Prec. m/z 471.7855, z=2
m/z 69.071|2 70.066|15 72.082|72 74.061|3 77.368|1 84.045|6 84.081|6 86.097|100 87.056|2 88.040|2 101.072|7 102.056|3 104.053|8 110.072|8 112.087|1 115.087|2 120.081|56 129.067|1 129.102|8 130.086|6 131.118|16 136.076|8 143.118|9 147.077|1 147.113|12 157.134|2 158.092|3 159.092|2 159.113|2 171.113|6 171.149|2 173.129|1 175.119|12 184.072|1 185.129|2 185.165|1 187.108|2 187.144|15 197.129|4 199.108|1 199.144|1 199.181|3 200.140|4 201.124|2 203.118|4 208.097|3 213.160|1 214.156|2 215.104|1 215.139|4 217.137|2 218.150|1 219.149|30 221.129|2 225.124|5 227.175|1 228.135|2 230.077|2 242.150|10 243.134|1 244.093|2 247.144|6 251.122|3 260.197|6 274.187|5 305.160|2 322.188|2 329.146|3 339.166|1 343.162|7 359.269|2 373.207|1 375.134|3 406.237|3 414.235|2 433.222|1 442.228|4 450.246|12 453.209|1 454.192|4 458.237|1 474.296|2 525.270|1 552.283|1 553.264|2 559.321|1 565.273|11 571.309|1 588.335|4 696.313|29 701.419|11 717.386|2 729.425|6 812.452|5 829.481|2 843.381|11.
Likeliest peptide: LQLNDVIK
Posterior probability: 0.98
Modified residues: none
Calculated monoisotopic mass: 941.5546 Da
Intensity explained: 44%
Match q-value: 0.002
Precursor neutral mass: 941.556 Da
Fragment ions: 147.113 y1, 260.197 y2, 359.269 y3, 474.296 y4, 588.335 y5, 701.419 y6, 829.481 y7, 242.150 b2, 129.102 y1-H2O, 130.086 y1-NH3, 571.309 y5-NH3, 812.452 y7-NH3, 406.237 y7-H2O++, 225.124 b2-NH3, 214.156 a2, 329.146 NDV internal, 343.162 LND internal, 442.228 LNDV internal, 72.082 immonium V, 84.045 immonium Q-NH3, 84.081 immonium K-NH3, 86.097 immonium L/I, 87.056 immonium N, 88.040 immonium D, 101.072 immonium Q

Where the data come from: The proteins had been digested by trypsin. Note that fragmentation was by HCD.